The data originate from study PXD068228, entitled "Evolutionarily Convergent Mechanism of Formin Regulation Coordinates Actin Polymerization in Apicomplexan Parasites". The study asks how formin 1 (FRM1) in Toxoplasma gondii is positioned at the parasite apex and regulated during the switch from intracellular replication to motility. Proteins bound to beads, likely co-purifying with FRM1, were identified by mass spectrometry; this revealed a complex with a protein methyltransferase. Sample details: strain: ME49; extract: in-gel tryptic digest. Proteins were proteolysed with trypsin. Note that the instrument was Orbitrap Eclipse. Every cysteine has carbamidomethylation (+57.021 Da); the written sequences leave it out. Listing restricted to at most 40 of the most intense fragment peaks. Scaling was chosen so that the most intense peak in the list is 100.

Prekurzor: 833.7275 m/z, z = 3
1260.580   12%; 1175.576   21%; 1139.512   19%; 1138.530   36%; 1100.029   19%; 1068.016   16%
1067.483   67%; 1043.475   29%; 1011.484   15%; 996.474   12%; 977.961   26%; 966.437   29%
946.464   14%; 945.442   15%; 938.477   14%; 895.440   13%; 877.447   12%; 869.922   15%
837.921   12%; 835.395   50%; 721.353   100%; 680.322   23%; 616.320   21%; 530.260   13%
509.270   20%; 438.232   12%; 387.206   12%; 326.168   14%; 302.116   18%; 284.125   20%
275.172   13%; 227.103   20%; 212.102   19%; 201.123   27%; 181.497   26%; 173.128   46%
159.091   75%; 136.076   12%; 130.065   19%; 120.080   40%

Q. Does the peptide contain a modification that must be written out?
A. No.

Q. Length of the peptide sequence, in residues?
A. 22 residues long.

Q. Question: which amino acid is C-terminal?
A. It is lysine (K).

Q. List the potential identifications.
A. SIFGPEVFSPNWATMNPDAYQK
Est. probability: 0.99

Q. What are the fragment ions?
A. 120.080: imm(F), 136.076: imm(Y), 159.091: imm(W), 173.128: a2+, 201.123: b2+, 212.102: int. PN, 227.103: int. PE, 275.172: y2+, 284.125: int. GPE, 387.206: b4-H2O+, 438.232: y3+, 509.270: y4+, 721.353: y6+, 835.395: y7+, 877.447: b8+, 946.464: b9-H2O+, 966.437: y8+, 1067.483: y9+, 1138.530: y10+, 1175.576: b11+

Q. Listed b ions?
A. b2, b8 and b11.

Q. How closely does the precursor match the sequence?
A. The error is +1.2 ppm, given a calculated m/z of 833.7265.

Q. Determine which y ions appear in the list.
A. y2, y3, y4, y6, y7, y8, y9 and y10.

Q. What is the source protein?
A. Rhoptry neck protein RON8 (RON8, S8F1T4), residues 855 to 876.